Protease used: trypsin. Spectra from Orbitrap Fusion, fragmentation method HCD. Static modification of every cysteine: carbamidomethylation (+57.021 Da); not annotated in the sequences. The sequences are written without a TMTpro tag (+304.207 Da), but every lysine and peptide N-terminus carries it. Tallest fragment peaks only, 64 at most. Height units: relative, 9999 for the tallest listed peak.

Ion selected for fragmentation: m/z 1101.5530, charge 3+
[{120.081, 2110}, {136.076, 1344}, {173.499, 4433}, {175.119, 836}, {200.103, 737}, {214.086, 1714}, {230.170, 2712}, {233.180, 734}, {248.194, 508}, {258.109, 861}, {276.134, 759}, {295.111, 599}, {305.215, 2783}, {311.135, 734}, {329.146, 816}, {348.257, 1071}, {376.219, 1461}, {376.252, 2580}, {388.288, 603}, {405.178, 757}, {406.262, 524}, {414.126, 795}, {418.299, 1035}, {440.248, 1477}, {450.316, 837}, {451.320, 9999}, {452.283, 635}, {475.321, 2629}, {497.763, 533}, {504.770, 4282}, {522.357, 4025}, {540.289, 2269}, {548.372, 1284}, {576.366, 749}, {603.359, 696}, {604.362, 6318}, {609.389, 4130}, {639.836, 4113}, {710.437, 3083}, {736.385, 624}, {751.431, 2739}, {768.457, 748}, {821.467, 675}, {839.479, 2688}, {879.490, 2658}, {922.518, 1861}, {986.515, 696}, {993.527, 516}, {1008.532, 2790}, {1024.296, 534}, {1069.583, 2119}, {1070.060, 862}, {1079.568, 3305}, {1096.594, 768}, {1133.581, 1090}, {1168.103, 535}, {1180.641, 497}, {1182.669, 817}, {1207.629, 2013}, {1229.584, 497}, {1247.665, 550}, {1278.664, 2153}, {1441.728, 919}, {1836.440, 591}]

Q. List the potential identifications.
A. AVEFQEAQAYADDNSLLFM[+15.9949]ETSAK (prob. 0.99)

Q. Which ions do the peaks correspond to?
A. y1 451.32; y2 522.36; y3 609.39; y4 710.44; y5 839.48; y6 986.52; y7 1133.58; b1 376.25; b2 475.32; b3 604.36; b4 751.43; b5 879.49; b6 1008.53; b7 1079.57; b8 1207.63; b9 1278.66; b10 1441.73; y5-H2O 821.47; y6-CH4SO 922.52; y7-CH4SO 1069.58; y8-CH4SO 1182.67; a1 348.26; a3 576.37; int AQ 200.10; int QE 258.11; int FQ 276.13; int FM[+15.9949] 295.11; int QEA-H2O 311.14; int QEA 329.15; int EFQ 405.18; imm(F) 120.08; imm(Y) 136.08; whole tag 305.22

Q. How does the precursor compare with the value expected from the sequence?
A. m/z (calc) = 1101.5509; error = +1.9 ppm.

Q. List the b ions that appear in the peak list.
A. b1, b2, b3, b4, b5, b6, b7, b8, b9 and b10.